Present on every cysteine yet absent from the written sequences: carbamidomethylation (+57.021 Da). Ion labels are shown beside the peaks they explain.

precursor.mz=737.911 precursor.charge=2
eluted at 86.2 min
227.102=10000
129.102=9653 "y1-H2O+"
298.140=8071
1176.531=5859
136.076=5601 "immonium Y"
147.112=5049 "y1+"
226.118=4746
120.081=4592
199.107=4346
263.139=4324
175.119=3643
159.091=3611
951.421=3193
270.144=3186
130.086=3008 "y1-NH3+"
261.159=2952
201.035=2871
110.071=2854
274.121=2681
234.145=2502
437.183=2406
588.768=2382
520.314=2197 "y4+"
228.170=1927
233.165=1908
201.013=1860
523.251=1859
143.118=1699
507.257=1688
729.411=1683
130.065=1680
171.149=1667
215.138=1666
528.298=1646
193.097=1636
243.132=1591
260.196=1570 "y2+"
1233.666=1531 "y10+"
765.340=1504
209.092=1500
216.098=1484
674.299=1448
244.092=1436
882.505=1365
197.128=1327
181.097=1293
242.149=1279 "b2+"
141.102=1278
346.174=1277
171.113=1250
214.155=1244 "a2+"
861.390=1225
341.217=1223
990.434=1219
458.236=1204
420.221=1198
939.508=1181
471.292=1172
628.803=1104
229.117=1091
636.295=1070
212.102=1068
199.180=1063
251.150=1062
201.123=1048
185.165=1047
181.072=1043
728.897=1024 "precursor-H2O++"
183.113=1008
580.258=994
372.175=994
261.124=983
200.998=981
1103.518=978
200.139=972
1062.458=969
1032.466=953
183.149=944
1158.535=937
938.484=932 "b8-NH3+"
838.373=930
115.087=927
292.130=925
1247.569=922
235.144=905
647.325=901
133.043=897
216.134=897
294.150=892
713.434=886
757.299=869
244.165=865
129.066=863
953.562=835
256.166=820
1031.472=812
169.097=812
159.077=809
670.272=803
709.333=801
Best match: QLLDDKLEPYLK (strong)
Modifications: none | Chemical formula: C68H111N15O21 | Monoisotopic mass: 1473.8079 Da | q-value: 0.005 | Protein's organism: Tenebrio molitor

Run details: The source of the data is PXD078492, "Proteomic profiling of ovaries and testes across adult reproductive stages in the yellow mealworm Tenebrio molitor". Sample source (organism): Tenebrio molitor. The study profiles the proteomes of adult yellow mealworm gonads to follow reproductive ageing. Ovaries and testes were taken from one eclosion cohort at 1, 20 and 50 days after eclosion: newly emerged adults, peak oviposition and post-peak. The enzyme used for digestion was trypsin. The peptide ions were fragmented by HCD; the mass spectrometer was Q Exactive HF.